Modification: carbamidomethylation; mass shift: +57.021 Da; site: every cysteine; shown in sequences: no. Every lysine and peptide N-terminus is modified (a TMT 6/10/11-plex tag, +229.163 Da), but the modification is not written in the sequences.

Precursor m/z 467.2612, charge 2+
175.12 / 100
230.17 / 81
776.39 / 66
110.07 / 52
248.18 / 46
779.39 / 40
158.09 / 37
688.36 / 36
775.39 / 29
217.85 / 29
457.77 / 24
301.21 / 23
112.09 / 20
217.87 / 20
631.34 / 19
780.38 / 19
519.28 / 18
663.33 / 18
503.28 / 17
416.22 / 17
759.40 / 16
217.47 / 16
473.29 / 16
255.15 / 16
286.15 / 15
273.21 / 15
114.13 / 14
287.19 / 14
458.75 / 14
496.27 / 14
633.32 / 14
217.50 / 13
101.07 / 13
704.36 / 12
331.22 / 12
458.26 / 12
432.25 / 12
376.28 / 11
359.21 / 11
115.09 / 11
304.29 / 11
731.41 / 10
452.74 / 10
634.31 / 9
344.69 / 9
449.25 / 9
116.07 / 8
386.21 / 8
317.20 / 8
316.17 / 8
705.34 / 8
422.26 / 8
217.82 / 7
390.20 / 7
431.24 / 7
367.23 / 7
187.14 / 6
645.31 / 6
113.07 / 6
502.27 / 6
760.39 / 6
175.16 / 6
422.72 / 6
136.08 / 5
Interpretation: AMAQGAR 0.99
Calculated monoisotopic mass: 932.5065 Da
Error: +1.5 ppm
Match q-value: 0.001
Neutral mass: 932.508 Da
Order not fixed by the main ion series: none
What each peak is:
175.12 / 100 (y1)
230.17 / 81 (intact tag)
776.39 / 66 (unassigned)
110.07 / 52 (unassigned)
248.18 / 46 (unassigned)
779.39 / 40 (unassigned)
158.09 / 37 (y1-17)
688.36 / 36 (b5)
775.39 / 29 (unassigned)
217.85 / 29 (unassigned)
457.77 / 24 (unassigned)
301.21 / 23 (b1)
112.09 / 20 (immonium R-17)
217.87 / 20 (unassigned)
631.34 / 19 (b4)
780.38 / 19 (unassigned)
519.28 / 18 (unassigned)
663.33 / 18 (unassigned)
503.28 / 17 (b3)
416.22 / 17 (unassigned)
759.40 / 16 (b6)
217.47 / 16 (unassigned)
473.29 / 16 (unassigned)
255.15 / 16 (unassigned)
286.15 / 15 (y3-17)
273.21 / 15 (a1)
114.13 / 14 (unassigned)
287.19 / 14 (unassigned)
458.75 / 14 (precursor-17^2+)
496.27 / 14 (unassigned)
633.32 / 14 (y6)
217.50 / 13 (unassigned)
101.07 / 13 (immonium Q)
704.36 / 12 (unassigned)
331.22 / 12 (unassigned)
458.26 / 12 (precursor-18^2+)
432.25 / 12 (b2)
376.28 / 11 (unassigned)
359.21 / 11 (unassigned)
115.09 / 11 (unassigned)
304.29 / 11 (unassigned)
731.41 / 10 (a6)
452.74 / 10 (unassigned)
634.31 / 9 (unassigned)
344.69 / 9 (unassigned)
449.25 / 9 (unassigned)
116.07 / 8 (unassigned)
386.21 / 8 (unassigned)
317.20 / 8 (unassigned)
316.17 / 8 (unassigned)
705.34 / 8 (unassigned)
422.26 / 8 (unassigned)
217.82 / 7 (unassigned)
390.20 / 7 (unassigned)
431.24 / 7 (y4)
367.23 / 7 (unassigned)
187.14 / 6 (unassigned)
645.31 / 6 (unassigned)
113.07 / 6 (unassigned)
502.27 / 6 (y5)
760.39 / 6 (unassigned)
175.16 / 6 (unassigned)
422.72 / 6 (unassigned)
136.08 / 5 (unassigned)

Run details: The sample is from Rattus norvegicus. Digestion was done with trypsin. MS2 spectra: HCD, acquired on Q Exactive HF.